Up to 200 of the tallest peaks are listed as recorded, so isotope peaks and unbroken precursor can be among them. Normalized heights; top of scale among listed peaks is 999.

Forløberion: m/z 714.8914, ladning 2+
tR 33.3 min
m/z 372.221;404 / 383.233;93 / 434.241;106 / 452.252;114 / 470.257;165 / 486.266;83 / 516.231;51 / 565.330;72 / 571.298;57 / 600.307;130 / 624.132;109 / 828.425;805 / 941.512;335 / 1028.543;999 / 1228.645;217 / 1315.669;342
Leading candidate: ISSLSILDNNPQK, 99%
Error: +4.4 ppm | Intensity explained: 88%
Peak identities:
y3 372.221
b4-H2O 383.233
b5-H2O 470.257
y4 486.266
y5 600.307
y7 828.425
y8 941.512
y9 1028.543
y11 1228.645
y12 1315.669

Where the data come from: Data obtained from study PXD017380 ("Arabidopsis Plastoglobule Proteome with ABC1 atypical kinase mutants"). Sample source (organism): Arabidopsis thaliana. Conditions of this sample: strain: Col-0; time: 2.5 weeks growth; medium: soil, 16 hour photoperiod. The peptides come from proteins digested with trypsin. The experiment used Q Exactive as its mass spectrometer.